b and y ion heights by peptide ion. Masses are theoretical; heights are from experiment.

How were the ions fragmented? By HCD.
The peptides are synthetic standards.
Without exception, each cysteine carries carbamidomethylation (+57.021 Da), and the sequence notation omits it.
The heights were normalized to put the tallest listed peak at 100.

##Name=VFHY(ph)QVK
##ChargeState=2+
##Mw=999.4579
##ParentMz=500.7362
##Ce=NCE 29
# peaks
1. 147.113: 12 y1
2. 246.181: 3 y2
3. 247.144: 6 b2
4. 374.240: 2 y3
5. 377.668: 100 y5^2
6. 384.203: 9 b3
7. 451.202: 66 y6^2
8. 617.269: 30 y4
9. 627.233: 4 b4
10. 754.328: 52 y5
11. 755.291: 18 b5
12. 854.360: 9 b6
13. 901.397: 11 y6
END

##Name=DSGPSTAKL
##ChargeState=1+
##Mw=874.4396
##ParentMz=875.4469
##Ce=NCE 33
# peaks
1. 203.066: 3 b2
2. 260.088: 9 b3
3. 260.197: 100 y2
4. 331.234: 63 y3
5. 357.140: 48 b4
6. 432.282: 54 y4
7. 444.173: 24 b5
8. 519.314: 8 y5
9. 545.220: 39 b6
10. 616.257: 52 b7
11. 616.366: 53 y6
12. 673.388: 64 y7
13. 744.352: 24 b8
14. 760.420: 84 y8
END

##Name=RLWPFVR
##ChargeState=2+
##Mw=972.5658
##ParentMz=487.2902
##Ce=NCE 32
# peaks
1. 175.119: 100 y1
2. 270.192: 8 b2
3. 274.187: 4 y2
4. 277.166: 16 b4^2
5. 350.700: 2 b5^2
6. 352.698: 1 y5^2
7. 409.240: 2 y6^2
8. 421.256: 2 y3
9. 456.272: 29 b3
10. 518.309: 42 y4
11. 553.325: 2 b4
12. 700.393: 52 b5
13. 704.388: 39 y5
14. 799.461: 39 b6
15. 817.472: 47 y6
END

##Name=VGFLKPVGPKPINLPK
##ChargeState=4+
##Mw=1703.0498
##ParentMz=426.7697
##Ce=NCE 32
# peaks
1. 147.113: 22 y1
2. 157.097: 19 b2
3. 244.166: 100 y2
4. 304.166: 6 b3
5. 341.218: 10 y6^2
6. 357.250: 6 y3
7. 471.293: 9 y4
8. 482.303: 17 y9^2
9. 531.837: 6 y10^2
10. 535.668: 25 y15^3
11. 580.364: 76 y11^2
12. 642.397: 5 b6
13. 644.411: 23 y12^2
14. 681.429: 49 y6
15. 700.953: 8 y13^2
16. 809.524: 6 y7
17. 906.577: 4 y8
18. 963.599: 13 y9
19. 1159.720: 9 y11
END

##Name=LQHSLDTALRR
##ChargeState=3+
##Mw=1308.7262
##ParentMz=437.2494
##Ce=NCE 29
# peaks
1. 175.119: 13 y1
2. 242.150: 11 b2
3. 308.698: 38 y5^2
4. 366.212: 2 y6^2
5. 379.209: 5 b3
6. 422.754: 7 y7^2
7. 466.270: 41 y8^2
8. 534.799: 100 y9^2
9. 598.828: 13 y10^2
10. 616.389: 6 y5
11. 694.352: 1 b6
12. 931.532: 3 y8
END

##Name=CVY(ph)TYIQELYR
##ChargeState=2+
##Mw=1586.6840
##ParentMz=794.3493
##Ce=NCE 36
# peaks
1. 175.119: 45 y1
2. 260.106: 63 b2
3. 338.182: 9 y2
4. 451.266: 35 y3
5. 503.136: 50 b3
6. 580.309: 30 y4
7. 604.184: 6 b4
8. 708.367: 76 y5
9. 821.452: 69 y6
10. 984.515: 75 y7
11. 1085.563: 100 y8
12. 1328.592: 87 y9
END

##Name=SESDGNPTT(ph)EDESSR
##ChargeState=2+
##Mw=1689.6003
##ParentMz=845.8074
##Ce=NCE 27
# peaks
1. 175.119: 3 y1
2. 217.082: 14 b2
3. 262.151: 4 y2
4. 304.114: 6 b3
5. 349.183: 10 y3
6. 419.141: 7 b4
7. 476.162: 4 b5
8. 478.226: 7 y4
9. 551.208: 19 y9^2
10. 590.205: 26 b6
11. 593.253: 19 y5
12. 608.230: 3 y10^2
13. 636.741: 2 y11^2
14. 722.295: 11 y6
15. 737.770: 20 y13^2
16. 788.306: 35 b8
17. 903.309: 7 y7
18. 1101.410: 100 y9
19. 1215.453: 8 y10
20. 1272.474: 12 y11
21. 1474.533: 3 y13
END

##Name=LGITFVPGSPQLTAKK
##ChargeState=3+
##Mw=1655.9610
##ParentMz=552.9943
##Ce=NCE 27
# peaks
1. 147.113: 2 y1
2. 171.113: 7 b2
3. 284.197: 5 b3
4. 385.245: 4 b4
5. 393.248: 9 y7^2
6. 436.764: 2 y8^2
7. 447.293: 2 y4
8. 513.801: 100 y10^2
9. 532.313: 2 b5
10. 560.377: 2 y5
11. 563.335: 24 y11^2
12. 631.381: 2 b6
13. 636.869: 13 y12^2
14. 687.393: 33 y13^2
15. 743.935: 6 y14^2
16. 772.446: 18 y15^2
17. 785.488: 8 y7
18. 872.520: 2 y8
19. 929.541: 5 y9
20. 1026.594: 55 y10
21. 1125.663: 3 y11
END

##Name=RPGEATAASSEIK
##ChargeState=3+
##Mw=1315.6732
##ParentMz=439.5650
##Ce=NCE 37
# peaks
1. 147.113: 38 y1
2. 220.616: 4 b4^2
3. 254.161: 15 b2
4. 256.135: 5 b5^2
5. 260.197: 51 y2
6. 306.659: 5 b6^2
7. 311.183: 14 b3
8. 389.239: 5 y3
9. 440.225: 100 b4
10. 476.271: 19 y4
11. 511.262: 56 b5
12. 563.304: 54 y5
13. 612.310: 35 b6
14. 634.341: 42 y6
15. 683.347: 28 b7
16. 705.378: 24 y7
17. 806.425: 4 y8
END

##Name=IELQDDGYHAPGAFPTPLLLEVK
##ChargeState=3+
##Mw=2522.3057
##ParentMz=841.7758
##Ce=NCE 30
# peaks
1. 147.113: 11 y1
2. 243.134: 100 b2
3. 246.181: 14 y2
4. 356.218: 12 b3
5. 375.224: 4 y3
6. 406.268: 9 y7^2
7. 488.308: 10 y4
8. 505.318: 3 y9^2
9. 578.852: 3 y10^2
10. 601.392: 9 y5
11. 691.408: 4 y13^2
12. 811.529: 43 y7
13. 905.499: 3 y17^2
14. 912.576: 8 y8
15. 963.012: 10 y18^2
16. 1009.629: 54 y9
17. 1020.525: 16 y19^2
18. 1071.474: 4 b9
19. 1084.555: 7 y20^2
20. 1141.097: 24 y21^2
21. 1142.511: 13 b10
22. 1156.698: 10 y10
23. 1205.618: 4 y22^2
24. 1367.623: 4 b13
25. 1381.809: 48 y13
26. 1452.846: 10 y14
27. 1514.691: 4 b14
END

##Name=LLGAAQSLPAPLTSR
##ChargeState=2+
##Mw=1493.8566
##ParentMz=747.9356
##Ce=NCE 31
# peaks
1. 175.119: 2 y1
2. 227.175: 7 b2
3. 262.151: 2 y2
4. 284.197: 14 b3
5. 355.234: 6 b4
6. 363.199: 2 y3
7. 371.216: 1 y7^2
8. 426.271: 4 b5
9. 554.330: 2 b6
10. 573.336: 11 y5
11. 641.362: 3 b7
12. 644.373: 3 y6
13. 741.425: 100 y7
14. 854.509: 16 y8
15. 941.541: 29 y9
16. 1069.600: 18 y10
17. 1140.637: 14 y11
18. 1211.674: 2 y12
19. 1268.696: 10 y13
END

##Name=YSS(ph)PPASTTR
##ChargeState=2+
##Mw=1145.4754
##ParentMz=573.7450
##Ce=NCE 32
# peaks
1. 175.119: 4 y1
2. 251.103: 8 b2
3. 276.167: 2 y2
4. 316.672: 14 y6^2
5. 365.198: 54 y7^2
6. 377.214: 5 y3
7. 418.101: 7 b3
8. 464.246: 11 y4
9. 535.283: 37 y5
10. 632.336: 100 y6
11. 729.389: 58 y7
12. 896.387: 4 y8
13. 983.419: 3 y9
END

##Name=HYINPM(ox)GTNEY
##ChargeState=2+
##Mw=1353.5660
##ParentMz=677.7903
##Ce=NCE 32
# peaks
1. 182.081: 29 y1
2. 301.130: 67 b2
3. 311.124: 2 y2
4. 313.158: 8 b5^2
5. 386.676: 11 b6^2
6. 414.214: 25 b3
7. 415.187: 2 b7^2
8. 465.711: 3 b8^2
9. 528.257: 100 b4
10. 583.236: 3 y5
11. 587.253: 13 b10^2
12. 625.309: 7 b5
13. 772.345: 28 b6
14. 827.324: 12 y7
15. 829.366: 9 b7
16. 930.414: 9 b8
17. 1044.457: 7 b9
18. 1173.499: 4 b10
END